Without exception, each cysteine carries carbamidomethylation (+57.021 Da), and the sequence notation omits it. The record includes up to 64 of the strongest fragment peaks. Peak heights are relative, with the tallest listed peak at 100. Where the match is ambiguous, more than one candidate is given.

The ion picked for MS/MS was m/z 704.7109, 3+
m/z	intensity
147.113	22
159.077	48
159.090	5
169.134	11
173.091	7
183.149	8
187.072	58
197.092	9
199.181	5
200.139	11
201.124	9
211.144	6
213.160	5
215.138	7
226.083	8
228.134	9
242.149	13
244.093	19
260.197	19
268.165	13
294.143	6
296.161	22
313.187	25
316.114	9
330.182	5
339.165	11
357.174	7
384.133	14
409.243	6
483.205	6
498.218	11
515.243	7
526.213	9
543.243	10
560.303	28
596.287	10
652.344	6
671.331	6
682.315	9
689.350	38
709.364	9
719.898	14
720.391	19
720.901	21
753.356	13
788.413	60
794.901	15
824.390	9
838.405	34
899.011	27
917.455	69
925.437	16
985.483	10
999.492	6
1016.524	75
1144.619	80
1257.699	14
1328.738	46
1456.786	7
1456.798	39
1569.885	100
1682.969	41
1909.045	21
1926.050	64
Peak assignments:
147.11: y1
260.20: y2
560.30: y5
689.35: y6
788.41: y7
917.46: y8
1016.52: y9
1144.62: y10
1257.70: y11
1328.74: y12
1456.80: y13
1569.89: y14
1682.97: y15
899.01: y16(2+)
1926.05: y17
187.07: b2
316.11: b3
543.24: b5
671.33: y6-H2O
999.49: y9-NH3
719.90: y13-H2O(2+)
720.39: y13-NH3(2+)
526.21: b5-NH3
159.08: a2
515.24: a5
200.14: int NL-CO
226.08: int EN-H2O
228.13: int NL
242.15: int LQ
244.09: int EN
313.19: int LQA
339.17: int ENL-H2O
357.17: int ENL
Possible peptides: {"GEENLLQAIKVEVEGNELK": "very strong, 99%"}
PTMs: none
Error: -0.1 ppm
Matched intensity: 75%
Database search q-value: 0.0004
From protein: Putative auto-transporter adhesin head GIN domain-containing protein (Fjoh_2749, A5FGA3)
Organism: Flavobacterium johnsoniae
Order not shown by the fragments: G1-E2, G15-E17

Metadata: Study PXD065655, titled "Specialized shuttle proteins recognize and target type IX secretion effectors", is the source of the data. Sample source (organism): Flavobacterium johnsoniae. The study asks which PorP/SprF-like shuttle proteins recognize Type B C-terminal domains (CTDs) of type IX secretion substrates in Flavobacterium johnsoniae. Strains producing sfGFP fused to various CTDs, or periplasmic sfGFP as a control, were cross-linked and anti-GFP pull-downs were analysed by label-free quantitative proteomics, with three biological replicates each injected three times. Recorded for this sample: strain: CJ1827 (streptomycin-resistant derivative of ATCC 17061); material: cell lysate; medium: Casitone Yeast Extract (CYE); extract: anti-GFP co-immunoprecipitation after DSSO cross-linking. The enzyme used for digestion was trypsin. Spectrometer: Q Exactive Plus. Peaks come from MaxQuant's processed lists, in which most multiply charged fragments are given as 1+.